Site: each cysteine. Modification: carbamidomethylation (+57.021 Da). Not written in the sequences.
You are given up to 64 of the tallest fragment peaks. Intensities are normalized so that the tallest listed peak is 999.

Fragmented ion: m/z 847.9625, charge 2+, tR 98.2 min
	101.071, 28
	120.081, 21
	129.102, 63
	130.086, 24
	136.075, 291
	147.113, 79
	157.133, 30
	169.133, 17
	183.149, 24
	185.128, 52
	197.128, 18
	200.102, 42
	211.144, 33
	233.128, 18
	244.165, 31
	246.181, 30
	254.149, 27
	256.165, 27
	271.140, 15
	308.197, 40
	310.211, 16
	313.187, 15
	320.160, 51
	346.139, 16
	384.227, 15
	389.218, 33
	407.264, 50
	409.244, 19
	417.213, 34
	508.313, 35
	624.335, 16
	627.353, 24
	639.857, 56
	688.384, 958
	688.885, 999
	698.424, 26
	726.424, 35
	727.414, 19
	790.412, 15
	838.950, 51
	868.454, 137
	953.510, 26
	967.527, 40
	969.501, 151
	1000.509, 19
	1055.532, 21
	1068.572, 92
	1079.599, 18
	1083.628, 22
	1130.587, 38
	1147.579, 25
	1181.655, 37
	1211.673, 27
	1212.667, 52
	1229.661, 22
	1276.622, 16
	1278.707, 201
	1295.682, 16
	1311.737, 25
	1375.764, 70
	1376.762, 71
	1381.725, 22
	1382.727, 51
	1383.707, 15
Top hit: VGYPPLVTPFSQYVK
Posterior probability: 99%
Not ruled out: none
PTMs: none
Formula: C83H123N17O21
Theoretical neutral mass: 1693.9079 Da
Error: +1.5 ppm
Matched intensity: 82%
Precursor neutral mass: 1693.910 Da
Stretches of unproven order: V1-Y3, P9-F10, S11-Q12
Peak identities: 101.071 -> immonium Q, 120.081 -> immonium F, 129.102 -> a2, 130.086 -> y1-NH3, 136.075 -> immonium Y, 147.113 -> y1, 183.149 -> PL-CO internal, 211.144 -> PL internal, 246.181 -> y2, 308.197 -> PPL internal, 310.211 -> PLV internal, 320.160 -> b3, 389.218 -> a4, 407.264 -> PPLV internal, 409.244 -> y3, 417.213 -> b4, 508.313 -> PPLVT internal, 624.335 -> y5, 627.353 -> b6, 639.857 -> y11(2+), 688.384 -> y12(2+), 688.885 -> y12(2+) isotope, 698.424 -> a7, 726.424 -> b7, 838.950 -> prec-H2O(2+), 868.454 -> y7, 969.501 -> y8, 1068.572 -> y9, 1181.655 -> y10, 1278.707 -> y11, 1375.764 -> y12, 1376.762 -> y12 isotope

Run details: Proteins were subjected to digestion with trypsin. The mass spectrometer used was Orbitrap Exploris 480, with HCD as the fragmentation method.